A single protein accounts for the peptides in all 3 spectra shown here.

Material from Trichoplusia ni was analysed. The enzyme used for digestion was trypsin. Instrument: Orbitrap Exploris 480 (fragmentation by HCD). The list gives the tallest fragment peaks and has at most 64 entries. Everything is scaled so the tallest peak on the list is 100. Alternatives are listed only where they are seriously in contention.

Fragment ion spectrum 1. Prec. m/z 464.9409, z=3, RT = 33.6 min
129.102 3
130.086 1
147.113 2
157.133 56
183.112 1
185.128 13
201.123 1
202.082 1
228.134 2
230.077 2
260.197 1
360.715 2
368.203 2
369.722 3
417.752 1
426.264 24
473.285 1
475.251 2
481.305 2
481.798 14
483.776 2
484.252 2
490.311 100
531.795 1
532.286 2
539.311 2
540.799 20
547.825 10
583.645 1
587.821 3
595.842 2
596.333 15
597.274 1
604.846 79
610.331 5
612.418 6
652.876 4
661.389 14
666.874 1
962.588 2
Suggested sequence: ALNDPNRPVRLK
Confidence in the match: confident, 99%
Alternatives: none found
Peaks accounted for: 129.10 y1-H2O; 130.09 y1-NH3; 147.11 y1; 157.13 a2; 185.13 b2; 202.08 internal ND-CO; 228.13 internal LN; 230.08 internal ND; 260.20 y2; 368.20 internal PNR; 481.80 y8-NH3^2+; 490.31 y8^2+; 539.31 y9-NH3^2+; 547.83 y9^2+; 595.84 y10-H2O^2+; 596.33 y10-NH3^2+; 604.85 y10^2+; 612.42 y5; 652.88 y11-NH3^2+; 661.39 y11^2+; 962.59 y8-NH3

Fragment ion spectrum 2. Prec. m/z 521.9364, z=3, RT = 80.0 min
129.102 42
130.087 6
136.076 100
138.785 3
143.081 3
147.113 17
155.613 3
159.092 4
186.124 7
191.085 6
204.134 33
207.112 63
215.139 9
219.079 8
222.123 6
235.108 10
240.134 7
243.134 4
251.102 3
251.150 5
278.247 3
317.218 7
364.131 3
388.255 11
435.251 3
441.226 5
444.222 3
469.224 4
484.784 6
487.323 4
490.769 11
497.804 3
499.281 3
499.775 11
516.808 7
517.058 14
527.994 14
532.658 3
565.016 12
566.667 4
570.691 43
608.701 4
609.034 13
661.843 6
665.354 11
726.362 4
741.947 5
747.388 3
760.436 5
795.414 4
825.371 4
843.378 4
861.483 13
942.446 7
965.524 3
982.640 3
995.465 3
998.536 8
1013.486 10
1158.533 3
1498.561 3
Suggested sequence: AYSMLHTSWVAIGK
Confidence in the match: confident, 99%
Alternatives: none found
Peaks accounted for: 129.10 y1-H2O; 130.09 y1-NH3; 136.08 imm(Y); 147.11 y1; 159.09 imm(W); 186.12 y2-H2O; 191.09 internal SM-CO; 204.13 y2; 207.11 a2; 219.08 internal SM; 235.11 b2; 251.10 internal YS; 251.15 internal LH; 317.22 y3; 388.26 y4; 444.22 internal SWVA; 469.22 internal SMLH; 487.32 y5; 490.77 y9-H2O^2+; 499.78 y9^2+; 665.35 y12^2+; 760.44 y7; 861.48 y8; 998.54 y9; 1158.53 b10-H2O

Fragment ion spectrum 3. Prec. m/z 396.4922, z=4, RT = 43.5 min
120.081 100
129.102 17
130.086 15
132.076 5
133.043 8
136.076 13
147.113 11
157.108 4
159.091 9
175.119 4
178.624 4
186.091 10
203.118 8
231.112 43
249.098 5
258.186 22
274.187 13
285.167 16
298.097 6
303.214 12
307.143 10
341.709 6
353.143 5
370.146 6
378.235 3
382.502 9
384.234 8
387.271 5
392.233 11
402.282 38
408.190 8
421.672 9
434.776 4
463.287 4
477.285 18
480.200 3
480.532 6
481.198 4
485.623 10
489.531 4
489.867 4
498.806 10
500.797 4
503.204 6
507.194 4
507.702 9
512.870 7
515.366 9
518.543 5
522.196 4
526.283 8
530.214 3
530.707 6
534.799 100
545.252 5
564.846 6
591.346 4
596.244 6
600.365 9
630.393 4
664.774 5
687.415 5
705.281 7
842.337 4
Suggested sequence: RQVAARTLGDLVRK
Confidence in the match: confident, 99%
Alternatives: none found
Peaks accounted for: 129.10 y1-H2O; 130.09 y1-NH3; 147.11 y1; 258.19 y4^2+; 285.17 b2; 303.21 y2; 341.71 b6^2+; 384.23 b3; 392.23 b7^2+; 402.28 y3; 477.29 b9^2+; 515.37 y4; 526.28 b10-NH3^2+; 534.80 b10^2+; 564.85 y10^2+; 591.35 b11^2+; 600.37 y11^2+; 630.39 y5; 687.42 y6

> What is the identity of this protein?
EIF-2-alpha kinase activator GCN1 (LOC113504678, A0A7E5WRW0).